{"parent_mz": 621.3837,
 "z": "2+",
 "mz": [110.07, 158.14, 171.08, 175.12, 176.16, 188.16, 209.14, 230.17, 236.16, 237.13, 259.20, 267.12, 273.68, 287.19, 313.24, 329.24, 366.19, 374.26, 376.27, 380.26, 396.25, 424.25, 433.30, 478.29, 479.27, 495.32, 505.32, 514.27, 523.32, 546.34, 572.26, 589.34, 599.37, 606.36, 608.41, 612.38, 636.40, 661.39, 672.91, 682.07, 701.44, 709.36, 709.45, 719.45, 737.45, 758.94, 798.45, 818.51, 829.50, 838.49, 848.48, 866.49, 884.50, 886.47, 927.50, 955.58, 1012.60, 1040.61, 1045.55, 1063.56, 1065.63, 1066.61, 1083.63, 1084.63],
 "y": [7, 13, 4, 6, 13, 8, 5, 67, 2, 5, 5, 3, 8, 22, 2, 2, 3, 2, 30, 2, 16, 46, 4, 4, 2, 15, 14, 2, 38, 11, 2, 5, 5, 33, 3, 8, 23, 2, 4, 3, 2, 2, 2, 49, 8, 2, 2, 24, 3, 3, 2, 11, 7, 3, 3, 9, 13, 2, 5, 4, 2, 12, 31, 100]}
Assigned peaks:
y1+ +K[+229.1629]	376.27
y2+ +E	505.32
y3+ +T	606.36
y4+ +L	719.45
y5+ +V	818.51
y6+ +H	955.58
y6++	478.29
b1+ +[+229.1629]-G	287.19
b2+ +H	424.25
b3+ +V	523.32
b4+ +L	636.40
b5+ +T	737.45
b6+ +E	866.49
y3-NH3+	589.34
y4-H2O+	701.44
b6-H2O+	848.48
a1+	259.20
a2+	396.25
a3+	495.32
a4+	608.41
a5+	709.45
a6+	838.49
p-H2O++	612.38
int(HV-CO)	209.14
int(HV)	237.13
immonium H	110.07
intact tag	230.17
Peptide: [+229.1629]-GHVLTEK[+229.1629] (99%)
Modifications: a TMT 6/10/11-plex tag on the N-terminus and a TMT 6/10/11-plex tag on K7 | Elemental formula: C50[13C]8H98N12[15N]2O15 | Error: -1.3 ppm | Matched intensity: 61% | Bonds covered: 6 of 6 | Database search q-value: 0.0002 | From protein: Propionyl-CoA carboxylase alpha chain, mitochondrial (NEMVEDRAFT_v1g171935, A7SLP5) | Residues: 490-496 | Organism: Nematostella vectensis | Observed mass: 1240.753 Da | Residues the ladder does not order: none

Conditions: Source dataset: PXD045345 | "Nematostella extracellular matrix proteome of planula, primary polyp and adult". The specimen is from Nematostella vectensis. Recorded for this sample: material: decellularized mesoglea (extracellular matrix). Protease for the digest: trypsin. The instrument was Q Exactive.